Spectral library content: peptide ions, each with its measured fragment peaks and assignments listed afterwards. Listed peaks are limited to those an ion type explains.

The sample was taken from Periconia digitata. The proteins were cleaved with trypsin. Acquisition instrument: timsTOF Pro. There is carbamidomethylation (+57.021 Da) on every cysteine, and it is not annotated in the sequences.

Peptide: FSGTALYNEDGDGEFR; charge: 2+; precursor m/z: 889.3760
322.186[15] y2; 393.180[15] b4; 446.209[17] b5-H2O; 508.244[14] y4
559.289[22] b6-H2O; 577.291[30] b6; 680.296[31] y6; 740.349[27] b7
772.351[19] y14 2+; 795.318[42] y7; 924.378[21] y8; 1038.410[108] y9
1201.467[97] y10; 1314.551[56] y11; 1385.599[41] y12; 1526.632[27] y14-NH3
1777.751[1000] p
Assignment confidence: very strong, 99%

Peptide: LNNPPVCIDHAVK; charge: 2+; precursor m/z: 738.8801
342.170[17] b3; 454.284[11] y4; 682.334[53] y12 2+; 730.362[73] p-NH3 2+
941.482[15] y8; 1038.528[82] y9; 1135.584[320] y10; 1232.598[28] y11-NH3
1249.619[204] y11; 1476.748[1000] p
Assignment confidence: very strong, 99%

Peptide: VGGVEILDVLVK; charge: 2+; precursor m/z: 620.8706
442.226[49] b5; 458.330[75] y4; 555.310[36] b6; 571.343[29] y11 2+
573.354[112] y5; 686.438[413] y6; 799.525[500] y7; 910.566[28] y8-H2O
911.544[56] y8-NH3; 928.566[1000] y8; 995.574[61] b10; 1027.639[49] y9
1094.642[27] b11; 1141.675[318] y11
Assignment confidence: very strong, 99%

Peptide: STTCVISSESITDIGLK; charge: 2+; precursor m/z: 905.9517
317.215[15] y3; 432.149[15] b4-H2O; 450.167[15] b4; 531.218[38] b5-H2O
545.323[25] y5; 549.230[126] b5; 644.303[38] b6-H2O; 646.373[64] y6
662.310[96] b6; 731.337[15] b7-H2O; 749.341[33] b7; 759.455[53] y7
761.387[28] y14 2+; 846.487[107] y8; 896.935[16] p-H2O 2+; 947.414[21] b9-H2O
965.421[23] b9; 975.536[73] y9; 1052.467[17] b10; 1062.560[84] y10
1147.521[21] b11-H2O; 1149.590[191] y11; 1262.679[174] y12; 1361.748[22] y13
1622.802[158] y15; 1810.899[1000] p
Assignment confidence: very strong, 99%

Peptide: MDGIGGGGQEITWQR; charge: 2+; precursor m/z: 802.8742
304.091[33] b3; 389.181[21] a4; 417.174[20] b4; 474.197[11] b5
489.249[44] y3; 513.208[13] b6-H2O; 570.229[10] b7-H2O; 588.234[12] b7
590.301[114] y4; 594.792[11] y11 2+; 651.326[12] y12 2+; 703.376[36] y5
773.323[13] b9; 832.429[19] y6; 902.365[24] b10; 960.480[11] y7
1015.451[28] b11; 1017.509[62] y8; 1074.516[43] y9; 1116.482[38] b12
1131.544[70] y10; 1170.556[18] y11-H2O; 1188.569[213] y11; 1358.680[130] y13
1473.692[29] y14; 1604.736[1000] p
Assignment confidence: very strong, 99%